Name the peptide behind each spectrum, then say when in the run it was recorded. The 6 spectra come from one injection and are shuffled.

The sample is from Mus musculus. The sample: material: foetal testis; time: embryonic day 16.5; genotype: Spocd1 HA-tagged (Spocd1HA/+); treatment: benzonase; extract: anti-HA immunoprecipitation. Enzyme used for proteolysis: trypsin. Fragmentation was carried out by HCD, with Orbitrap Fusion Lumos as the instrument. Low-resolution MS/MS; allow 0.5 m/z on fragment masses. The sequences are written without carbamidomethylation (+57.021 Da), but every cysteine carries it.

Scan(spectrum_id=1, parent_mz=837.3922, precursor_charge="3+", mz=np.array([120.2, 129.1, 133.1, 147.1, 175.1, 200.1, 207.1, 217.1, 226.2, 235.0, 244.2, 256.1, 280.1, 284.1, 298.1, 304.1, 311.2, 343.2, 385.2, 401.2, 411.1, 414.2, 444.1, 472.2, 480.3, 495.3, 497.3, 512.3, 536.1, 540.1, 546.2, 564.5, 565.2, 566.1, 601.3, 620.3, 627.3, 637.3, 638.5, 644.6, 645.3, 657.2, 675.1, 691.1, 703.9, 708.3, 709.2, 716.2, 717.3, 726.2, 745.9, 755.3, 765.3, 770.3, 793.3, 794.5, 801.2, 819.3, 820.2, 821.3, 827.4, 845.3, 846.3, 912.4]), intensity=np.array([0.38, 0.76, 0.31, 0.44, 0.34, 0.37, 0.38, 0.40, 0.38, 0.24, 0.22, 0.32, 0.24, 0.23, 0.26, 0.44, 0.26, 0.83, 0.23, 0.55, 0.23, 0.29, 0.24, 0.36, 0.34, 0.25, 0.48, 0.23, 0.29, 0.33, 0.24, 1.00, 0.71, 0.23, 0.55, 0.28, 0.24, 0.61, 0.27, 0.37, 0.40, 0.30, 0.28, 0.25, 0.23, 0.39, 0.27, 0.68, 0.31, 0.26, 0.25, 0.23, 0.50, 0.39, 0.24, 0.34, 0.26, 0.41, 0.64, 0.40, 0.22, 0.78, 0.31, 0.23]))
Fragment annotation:
175.1,y_1+
200.1,b_2+
280.1,b_3-NH3+
298.1,b_6++
304.1,y_2+
401.2,y_3+
472.2,y_4+
497.3,b_5+
601.3,y_5+
716.2,y_6+
717.3,y_6+ M+1
793.3,y_13-H2O++
827.4,y_7-H2O+
845.3,y_7+
846.3,y_7+ M+1
ID: AKPTVPQGQESVCPWEDEAPER
Probability correct: 99%
tR = 73.7 min

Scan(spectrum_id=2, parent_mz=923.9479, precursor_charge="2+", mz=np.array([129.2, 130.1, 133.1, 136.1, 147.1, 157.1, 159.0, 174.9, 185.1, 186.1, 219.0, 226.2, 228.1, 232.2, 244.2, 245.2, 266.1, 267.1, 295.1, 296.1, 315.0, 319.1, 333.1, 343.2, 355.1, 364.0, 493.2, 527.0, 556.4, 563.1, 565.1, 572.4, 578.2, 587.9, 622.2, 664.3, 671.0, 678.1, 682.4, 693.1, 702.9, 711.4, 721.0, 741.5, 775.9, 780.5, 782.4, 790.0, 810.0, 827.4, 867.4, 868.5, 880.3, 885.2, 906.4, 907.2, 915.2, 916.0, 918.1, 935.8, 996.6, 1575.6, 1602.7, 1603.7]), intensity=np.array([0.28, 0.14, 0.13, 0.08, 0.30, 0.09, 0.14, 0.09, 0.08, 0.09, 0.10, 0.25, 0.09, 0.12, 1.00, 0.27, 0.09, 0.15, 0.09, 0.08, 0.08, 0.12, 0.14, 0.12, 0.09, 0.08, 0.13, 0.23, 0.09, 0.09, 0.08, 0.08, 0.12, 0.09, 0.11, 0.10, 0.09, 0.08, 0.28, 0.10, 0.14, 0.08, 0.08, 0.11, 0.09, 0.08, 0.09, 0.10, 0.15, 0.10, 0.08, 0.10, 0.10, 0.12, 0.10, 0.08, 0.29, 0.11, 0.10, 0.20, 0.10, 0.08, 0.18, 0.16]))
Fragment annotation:
129.2,a_1+ or y_1-H2O+
147.1,y_1+
159.0,imm W
226.2,a_2+
315.0,y_2-H2O+
333.1,y_2+
355.1,b_3+
493.2,y_3+
622.2,y_4+
664.3,b_6-H2O+
682.4,b_6+
868.5,b_7+
915.2,parent-H2O++
996.6,b_8+
1575.6,y_12-H2O+
ID: RPTVLDWQQTECWK
Probability correct: 99%
tR = 85.5 min

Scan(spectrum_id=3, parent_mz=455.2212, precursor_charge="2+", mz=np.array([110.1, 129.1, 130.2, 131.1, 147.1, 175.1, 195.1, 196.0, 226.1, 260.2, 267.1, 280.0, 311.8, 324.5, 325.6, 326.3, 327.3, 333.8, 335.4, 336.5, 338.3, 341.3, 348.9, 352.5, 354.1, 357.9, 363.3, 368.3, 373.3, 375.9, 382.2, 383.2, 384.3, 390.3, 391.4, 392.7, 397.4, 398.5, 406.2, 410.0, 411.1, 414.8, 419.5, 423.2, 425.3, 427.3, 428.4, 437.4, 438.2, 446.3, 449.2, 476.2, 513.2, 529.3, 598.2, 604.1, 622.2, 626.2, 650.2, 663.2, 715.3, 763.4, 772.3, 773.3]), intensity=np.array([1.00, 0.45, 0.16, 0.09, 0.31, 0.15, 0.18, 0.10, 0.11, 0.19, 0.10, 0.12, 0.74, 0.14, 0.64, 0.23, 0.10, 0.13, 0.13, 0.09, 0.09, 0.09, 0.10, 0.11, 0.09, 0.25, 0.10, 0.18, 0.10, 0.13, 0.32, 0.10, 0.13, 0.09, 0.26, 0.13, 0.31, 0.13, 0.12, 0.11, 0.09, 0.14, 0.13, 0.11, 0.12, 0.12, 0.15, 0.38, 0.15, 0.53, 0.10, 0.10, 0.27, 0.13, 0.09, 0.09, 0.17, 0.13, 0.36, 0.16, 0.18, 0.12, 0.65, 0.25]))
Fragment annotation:
129.1,y_1-H2O+
147.1,y_1+
195.1,b_2+
260.2,y_2+
325.6,b_6++
382.2,b_7++
397.4,y_3+
446.3,parent-H2O++
513.2,b_5+
650.2,b_6+
715.3,y_6+
763.4,b_7+
772.3,y_7+
773.3,y_7+ M+1
ID: HGGTCHLK
Probability correct: 95%
tR = 25.3 min

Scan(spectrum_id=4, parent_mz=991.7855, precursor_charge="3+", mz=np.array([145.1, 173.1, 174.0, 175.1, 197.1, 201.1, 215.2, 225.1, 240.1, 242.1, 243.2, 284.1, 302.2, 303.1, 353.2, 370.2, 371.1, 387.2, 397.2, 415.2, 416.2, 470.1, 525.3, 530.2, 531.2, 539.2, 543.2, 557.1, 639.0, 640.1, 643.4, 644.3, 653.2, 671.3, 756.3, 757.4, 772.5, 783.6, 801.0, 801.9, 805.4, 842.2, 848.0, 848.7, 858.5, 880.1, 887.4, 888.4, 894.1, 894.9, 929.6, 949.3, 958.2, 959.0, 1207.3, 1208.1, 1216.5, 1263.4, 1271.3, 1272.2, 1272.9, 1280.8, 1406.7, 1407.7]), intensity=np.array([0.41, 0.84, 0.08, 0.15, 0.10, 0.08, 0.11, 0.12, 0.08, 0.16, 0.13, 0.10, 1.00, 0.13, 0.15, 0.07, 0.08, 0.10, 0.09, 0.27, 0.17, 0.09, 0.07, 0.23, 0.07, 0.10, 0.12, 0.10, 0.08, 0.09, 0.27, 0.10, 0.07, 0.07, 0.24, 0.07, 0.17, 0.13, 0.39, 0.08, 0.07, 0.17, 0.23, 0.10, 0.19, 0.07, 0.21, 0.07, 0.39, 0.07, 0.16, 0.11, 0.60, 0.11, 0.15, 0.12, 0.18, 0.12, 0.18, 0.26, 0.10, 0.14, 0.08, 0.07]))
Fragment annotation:
145.1,a_2+
173.1,b_2+
175.1,y_1+
284.1,b_3-H2O+
302.2,b_3+
387.2,a_4+
397.2,b_4-H2O+
415.2,b_4+
416.2,y_3+
525.3,b_5-H2O+
530.2,y_4+
531.2,y_4+ M+1
543.2,b_5+
639.0,y_18+++
643.4,y_5+
644.3,y_5+ M+1
653.2,b_6-H2O+
671.3,b_6+
756.3,y_6+
757.4,y_6+ M+1
772.5,y_13++
801.0,y_14++
858.5,y_15++
887.4,y_7+
888.4,y_7+ M+1
894.1,y_16++
929.6,y_17++
958.2,y_18++
1216.5,y_23++
1406.7,y_12+
1407.7,y_12+ M+1
ID: TAELQQDDSAGAADGHGSSCQMLLNQLR
Probability correct: 99%
tR = 85.6 min

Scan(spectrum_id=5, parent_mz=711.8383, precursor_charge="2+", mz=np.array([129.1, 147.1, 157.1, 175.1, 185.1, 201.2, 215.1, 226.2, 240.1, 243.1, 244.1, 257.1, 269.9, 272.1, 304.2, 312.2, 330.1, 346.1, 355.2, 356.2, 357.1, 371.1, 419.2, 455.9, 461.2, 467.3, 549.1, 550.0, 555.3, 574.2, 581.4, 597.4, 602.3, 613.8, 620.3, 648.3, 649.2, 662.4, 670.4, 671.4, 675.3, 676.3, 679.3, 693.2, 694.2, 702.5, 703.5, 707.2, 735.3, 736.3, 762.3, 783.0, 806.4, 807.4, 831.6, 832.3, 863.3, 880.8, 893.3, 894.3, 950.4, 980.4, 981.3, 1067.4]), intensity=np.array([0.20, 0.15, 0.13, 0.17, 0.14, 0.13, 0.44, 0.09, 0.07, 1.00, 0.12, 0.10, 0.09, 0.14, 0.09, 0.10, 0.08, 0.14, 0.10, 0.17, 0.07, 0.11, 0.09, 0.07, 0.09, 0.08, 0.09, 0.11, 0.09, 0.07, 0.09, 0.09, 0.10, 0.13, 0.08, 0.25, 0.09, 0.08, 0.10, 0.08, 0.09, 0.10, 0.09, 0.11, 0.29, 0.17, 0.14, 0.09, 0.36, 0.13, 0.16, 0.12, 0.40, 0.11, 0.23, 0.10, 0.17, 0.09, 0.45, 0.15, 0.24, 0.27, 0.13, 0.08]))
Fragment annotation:
157.1,y_1-H2O+
175.1,y_1+
215.1,a_2+
243.1,b_2+
304.2,y_2+
356.2,b_3+
648.3,y_5+
649.2,y_5+ M+1
670.4,b_7-H2O+
735.3,y_6+
736.3,y_6+ M+1
806.4,y_7+
807.4,y_7+ M+1
893.3,y_8+
894.3,y_8+ M+1
980.4,y_9+
981.3,y_9+ M+1
1067.4,y_10+
ID: LELSSSASSQEER
Probability correct: 99%
tR = 53.5 min

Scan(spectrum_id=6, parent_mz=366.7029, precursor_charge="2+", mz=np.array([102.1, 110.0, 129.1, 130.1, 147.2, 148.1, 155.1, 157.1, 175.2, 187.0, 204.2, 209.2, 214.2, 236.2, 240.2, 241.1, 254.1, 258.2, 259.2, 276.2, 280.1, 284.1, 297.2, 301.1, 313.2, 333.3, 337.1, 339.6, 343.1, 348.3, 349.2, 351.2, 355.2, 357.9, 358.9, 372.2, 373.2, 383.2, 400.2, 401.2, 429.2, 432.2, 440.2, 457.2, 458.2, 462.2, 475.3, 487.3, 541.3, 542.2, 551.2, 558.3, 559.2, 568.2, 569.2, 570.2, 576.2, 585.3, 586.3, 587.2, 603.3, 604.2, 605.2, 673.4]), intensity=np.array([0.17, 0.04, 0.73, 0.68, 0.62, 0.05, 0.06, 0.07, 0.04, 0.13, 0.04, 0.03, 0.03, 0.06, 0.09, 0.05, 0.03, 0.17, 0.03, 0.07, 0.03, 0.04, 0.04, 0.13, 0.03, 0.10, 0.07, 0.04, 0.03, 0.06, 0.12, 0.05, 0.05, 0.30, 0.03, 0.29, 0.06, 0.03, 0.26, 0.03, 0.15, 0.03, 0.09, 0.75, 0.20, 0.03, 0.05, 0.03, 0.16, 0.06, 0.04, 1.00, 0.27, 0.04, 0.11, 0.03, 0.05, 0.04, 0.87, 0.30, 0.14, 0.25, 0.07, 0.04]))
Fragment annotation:
129.1,a_1+
147.2,y_1+
214.2,b_2+
258.2,y_2-H2O+
276.2,y_2+
284.1,b_3-NH3+
301.1,b_3+
333.3,y_3+
357.9,parent-H2O++
372.2,a_4+
383.2,b_4-NH3+
400.2,b_4+
401.2,b_4+ M+1
429.2,a_5+
432.2,y_4+
440.2,b_5-NH3+
457.2,b_5+
458.2,b_5+ M+1
568.2,b_6-H2O+
569.2,b_6-NH3+
570.2,b_6-NH3+ M+1
576.2,y_6+
586.3,b_6+
587.2,b_6+ M+1
ID: RGSVGEK
Probability correct: 99%
tR = 22.9 min